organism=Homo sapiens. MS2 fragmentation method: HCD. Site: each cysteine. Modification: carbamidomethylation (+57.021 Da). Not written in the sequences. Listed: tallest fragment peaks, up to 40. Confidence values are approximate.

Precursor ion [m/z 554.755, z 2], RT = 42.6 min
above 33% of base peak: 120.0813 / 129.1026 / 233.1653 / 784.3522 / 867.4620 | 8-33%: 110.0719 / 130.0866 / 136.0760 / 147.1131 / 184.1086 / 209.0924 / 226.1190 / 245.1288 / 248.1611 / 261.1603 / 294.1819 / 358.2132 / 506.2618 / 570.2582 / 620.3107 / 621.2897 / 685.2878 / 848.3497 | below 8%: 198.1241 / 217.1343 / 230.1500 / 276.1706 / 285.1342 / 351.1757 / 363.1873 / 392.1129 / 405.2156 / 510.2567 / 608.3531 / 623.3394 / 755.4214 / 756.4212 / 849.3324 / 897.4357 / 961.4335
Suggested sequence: FLYDM(ox)EFK
Probability correct: 0.99
Chemical formula: C53H73N9O15S
Matched intensity: 68%
Backbone bonds with an ion: 6 of 7
From protein: Chromaffin granule amine transporter (SLC18A1, P54219)
Protein positions: 48-55
Organism: Homo sapiens
Order not shown by the fragments: M5-E6
Assigned peaks:
| m/z | ion |
|---|---|
| 147.1131 | y1 |
| 294.1819 | y2 |
| 570.2582 | y4 |
| 685.2878 | y5 |
| 848.3497 | y6 |
| 961.4335 | y7 |
| 261.1603 | b2 |
| 129.1026 | y1-H2O |
| 130.0866 | y1-NH3 |
| 276.1706 | y2-H2O |
| 405.2156 | y3-H2O |
| 506.2618 | y4-CH4SO |
| 621.2897 | y5-CH4SO |
| 784.3522 | y6-CH4SO |
| 897.4357 | y7-CH4SO |
| 233.1653 | a2 |
| 392.1129 | int DM(ox)E |
| 120.0813 | Imm-F |
| 136.0760 | Imm-Y |